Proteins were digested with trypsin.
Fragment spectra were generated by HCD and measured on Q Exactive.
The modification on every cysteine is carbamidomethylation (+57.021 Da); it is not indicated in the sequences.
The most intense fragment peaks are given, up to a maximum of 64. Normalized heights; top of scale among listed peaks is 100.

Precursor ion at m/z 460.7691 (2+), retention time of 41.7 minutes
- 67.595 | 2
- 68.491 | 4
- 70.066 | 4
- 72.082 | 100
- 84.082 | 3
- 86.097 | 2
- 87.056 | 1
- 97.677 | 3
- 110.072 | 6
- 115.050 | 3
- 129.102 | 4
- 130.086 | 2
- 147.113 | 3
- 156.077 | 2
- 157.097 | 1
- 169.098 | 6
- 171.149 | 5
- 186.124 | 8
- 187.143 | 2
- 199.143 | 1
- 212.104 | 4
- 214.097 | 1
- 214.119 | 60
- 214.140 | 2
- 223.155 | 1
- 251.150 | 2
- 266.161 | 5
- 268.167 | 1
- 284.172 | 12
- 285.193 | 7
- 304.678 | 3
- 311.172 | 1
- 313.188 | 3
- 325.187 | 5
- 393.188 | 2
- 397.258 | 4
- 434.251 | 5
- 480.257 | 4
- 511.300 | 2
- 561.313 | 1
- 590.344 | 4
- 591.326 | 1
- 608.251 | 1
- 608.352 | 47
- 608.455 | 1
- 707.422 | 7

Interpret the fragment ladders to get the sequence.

The precursor ion (m/z 460.7691, charge 2+) has a neutral mass of 919.524 Da.

The y ions, taken from the C-terminus, build up from water plus a proton (19.018):
y1 147.113: +128.095 = K
y2 284.172: +137.059 = H
y3 397.258: +113.086 = L/I
y4 511.300: +114.042 = N
y5 608.352: +97.052 = P
y6 707.422: +99.070 = V
End of the y ladder to MH+: 213.11 = maybe G + R, or N + V; order not shown

Take a proton (1.007) as the start and read the b series from the N-terminus:
b ion 115.050: +114.043 = a gap consistent with N, or G + G
b ion 214.119: +99.069 = V
b ion 313.188: +99.069 = V

Together the steps give {114.043}VVPNLHK, with each open stretch written as its mass. I and L are not distinguished.

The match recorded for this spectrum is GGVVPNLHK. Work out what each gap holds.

The gap of 114.043 is GG, calculated 114.043.
Peptide mass: 919.524 Da (calculated).

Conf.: very strong, 99%
Marked peaks: 147.11 (y1); 284.17 (y2); 397.26 (y3); 511.30 (y4); 608.35 (y5); 304.68 (y5^2+); 707.42 (y6); 115.05 (b2); 214.12 (b3); 313.19 (b4); 129.10 (y1-H2O); 130.09 (y1-NH3); 266.16 (y2-H2O); 591.33 (y5-NH3); 87.06 (a2); 186.12 (a3); 285.19 (a4); 157.10 (int. GV); 171.15 (int. VV-CO); 199.14 (int. VV); 212.10 (int. PN); 223.16 (int. LH-CO); 251.15 (int. LH); 311.17 (int. VPN); 325.19 (int. PNL); 70.07 (immonium P); 72.08 (immonium V); 84.08 (immonium K-NH3); 86.10 (immonium L/I); 110.07 (immonium H)